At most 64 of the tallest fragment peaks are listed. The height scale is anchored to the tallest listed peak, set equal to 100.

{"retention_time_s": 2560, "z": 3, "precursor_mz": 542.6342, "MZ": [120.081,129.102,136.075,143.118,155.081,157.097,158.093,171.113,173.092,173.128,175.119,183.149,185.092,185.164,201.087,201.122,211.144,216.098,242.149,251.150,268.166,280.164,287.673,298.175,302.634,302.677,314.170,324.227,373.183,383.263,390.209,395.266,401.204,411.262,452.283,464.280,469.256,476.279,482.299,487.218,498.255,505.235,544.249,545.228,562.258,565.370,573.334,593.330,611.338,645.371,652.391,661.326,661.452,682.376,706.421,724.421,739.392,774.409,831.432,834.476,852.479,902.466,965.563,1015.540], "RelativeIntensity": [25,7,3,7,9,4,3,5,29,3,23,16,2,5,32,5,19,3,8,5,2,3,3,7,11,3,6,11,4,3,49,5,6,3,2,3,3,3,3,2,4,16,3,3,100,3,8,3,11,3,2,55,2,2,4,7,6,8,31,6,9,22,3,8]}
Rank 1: AELSPLLAGLVGDSQR
Match confidence: 0.99
Not ruled out: nothing close
Modified residues: none
Molecular formula: C70H120N20O24
Theoretical neutral mass: 1624.8784 Da
Mass error: +1.4 ppm
Intensity explained: 82%
Bonds covered: 13 of 15
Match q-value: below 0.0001
Protein: Serine:threonine protein phosphatase 2A 65 kDa (EmuJ_001104400, A0A068YJ33)
Order not shown by the fragments: A1-E2, S14-Q15
Explained peaks: 129.102 = int VG-CO, 143.118 = int GL-CO, 157.097 = int VG, 158.093 = y(1)-NH3, 171.113 = int GL, 173.092 = a(2), 173.128 = int LS-CO, 175.119 = y(1), 183.149 = int PL-CO, 185.092 = int SP, 201.087 = b(2), 201.122 = int LS, 211.144 = int PL, 216.098 = int SQ, 242.149 = int LAG, 280.164 = int LSP-H2O, 298.175 = int LSP, 314.170 = b(3), 324.227 = int PLL, 373.183 = y(3)-NH3, 390.209 = y(3), 395.266 = int PLLA, 401.204 = b(4), 411.262 = int LSPL, 452.283 = int PLLAG, 498.255 = b(5), 505.235 = y(4), 544.249 = y(5)-H2O, 545.228 = y(5)-NH3, 562.258 = y(5), 565.370 = int PLLAGL, 593.330 = b(6)-H2O, 611.338 = b(6), 661.326 = y(6), 724.421 = b(7), 774.409 = y(7), 831.432 = y(8), 834.476 = b(9)-H2O, 852.479 = b(9), 902.466 = y(9), 965.563 = b(10)

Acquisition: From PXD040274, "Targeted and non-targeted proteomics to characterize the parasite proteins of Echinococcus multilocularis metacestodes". Taxonomy: Echinococcus multilocularis. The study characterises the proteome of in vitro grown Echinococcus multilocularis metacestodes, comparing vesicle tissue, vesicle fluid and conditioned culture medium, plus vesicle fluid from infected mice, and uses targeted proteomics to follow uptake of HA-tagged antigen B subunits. Conditions of this sample: material: metacestode vesicle tissue; method: nanoLC C18, Q Exactive, data-dependent label-free. The proteins underwent trypsin digestion. Method used for fragmentation: HCD.